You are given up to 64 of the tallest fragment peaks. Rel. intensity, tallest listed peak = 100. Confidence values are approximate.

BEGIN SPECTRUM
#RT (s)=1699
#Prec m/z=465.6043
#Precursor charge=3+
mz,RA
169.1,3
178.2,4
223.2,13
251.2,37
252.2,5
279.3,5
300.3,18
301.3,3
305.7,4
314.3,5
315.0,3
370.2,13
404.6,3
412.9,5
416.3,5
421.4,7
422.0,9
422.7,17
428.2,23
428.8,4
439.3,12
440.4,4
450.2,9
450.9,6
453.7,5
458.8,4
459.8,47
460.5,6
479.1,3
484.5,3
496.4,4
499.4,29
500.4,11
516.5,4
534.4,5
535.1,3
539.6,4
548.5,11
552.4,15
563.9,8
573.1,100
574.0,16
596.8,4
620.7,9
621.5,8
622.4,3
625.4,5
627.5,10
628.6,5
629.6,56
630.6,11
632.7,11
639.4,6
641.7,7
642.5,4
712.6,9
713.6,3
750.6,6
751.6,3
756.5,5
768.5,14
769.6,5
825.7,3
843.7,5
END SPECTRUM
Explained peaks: 223.2 is a2+, 251.2 is b2+, 300.3 is y3+, 314.3 is y6++, 422.0 is b12+++ or y8++, 428.2 is y4+, 439.3 is b4+, 440.4 is b4+ isotope, 459.8 is prec-H2O+++, 484.5 is b9++, 499.4 is y5+, 500.4 is y5+ isotope, 534.4 is b5-H2O+, 548.5 is b10++, 552.4 is b5+, 573.1 is y11++, 620.7 is y12-H2O++, 627.5 is y6+, 628.6 is y6+ isotope, 629.6 is y12++, 632.7 is b12++, 639.4 is b6+, 756.5 is y7+, 768.5 is b7+, 769.6 is b7+ isotope, 843.7 is y8+
Putative peptide: HLSTLSEKAKPAL - 0.99
Modified residues: none
Elemental formula: C62H107N17O19
Calculated mass: 1393.7929 Da
Mass error: -1.3 ppm
Protein's organism: Homo sapiens
Neutral mass: 1393.791 Da
Cleavage: one end was not made by the enzyme

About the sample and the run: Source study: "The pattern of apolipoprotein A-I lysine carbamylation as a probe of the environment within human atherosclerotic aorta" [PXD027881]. The specimen is from Homo sapiens. Digest: Glu-C. Acquired on Orbitrap Fusion Lumos with CID. Fragment tolerance: 0.5 m/z.